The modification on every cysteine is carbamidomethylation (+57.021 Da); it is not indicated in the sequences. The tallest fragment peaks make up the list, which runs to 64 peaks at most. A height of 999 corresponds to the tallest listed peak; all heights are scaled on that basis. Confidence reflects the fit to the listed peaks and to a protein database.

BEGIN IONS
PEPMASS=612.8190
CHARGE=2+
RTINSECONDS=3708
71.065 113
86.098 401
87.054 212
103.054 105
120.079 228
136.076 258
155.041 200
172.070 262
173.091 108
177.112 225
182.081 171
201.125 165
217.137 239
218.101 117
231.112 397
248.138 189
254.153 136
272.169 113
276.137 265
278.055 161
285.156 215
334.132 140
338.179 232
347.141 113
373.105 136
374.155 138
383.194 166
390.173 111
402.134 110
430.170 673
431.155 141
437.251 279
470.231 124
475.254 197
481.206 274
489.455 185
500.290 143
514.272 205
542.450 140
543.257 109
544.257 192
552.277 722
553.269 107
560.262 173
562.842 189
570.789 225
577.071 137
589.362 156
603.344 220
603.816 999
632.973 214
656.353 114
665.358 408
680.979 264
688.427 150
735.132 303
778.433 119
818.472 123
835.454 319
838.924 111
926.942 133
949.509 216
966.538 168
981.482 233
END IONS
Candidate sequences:
* QFNGLIDVYR [highly likely]
Error: -5.2 ppm | Explained intensity: 46% | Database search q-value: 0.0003 | Observed mass: 1223.623 Da | Residues whose order the peaks leave open: Q1-F2, Y9-R10
Interpreted peaks: 86.098 is imm. L/I | 87.054 is imm. N | 120.079 is imm. F | 136.076 is imm. Y | 172.070 is internal NG | 248.138 is a(2) | 276.137 is b(2) | 285.156 is internal NGL | 338.179 is y(2) | 390.173 is b(3) | 430.170 is b(4)-17 | 437.251 is y(3) | 475.254 is y(8)(2+) | 543.257 is b(5)-17 | 552.277 is y(4) | 603.816 is prec-18(2+) | 665.358 is y(5) | 778.433 is y(6) | 835.454 is y(7) | 949.509 is y(8)

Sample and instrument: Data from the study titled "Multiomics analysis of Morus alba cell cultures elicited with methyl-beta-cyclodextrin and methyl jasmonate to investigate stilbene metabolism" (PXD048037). The biological source of the sample is Morus alba. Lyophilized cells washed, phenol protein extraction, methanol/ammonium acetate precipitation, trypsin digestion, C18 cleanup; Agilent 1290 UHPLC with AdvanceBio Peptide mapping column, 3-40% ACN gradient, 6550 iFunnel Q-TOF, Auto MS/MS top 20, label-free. Sample conditions: material: suspension culture cells; extract: total protein, phenol extraction, tryptic digest; time: 48 h. Digestion was done with trypsin. These are CID spectra acquired on 6550 iFunnel Q-TOF LC/MS.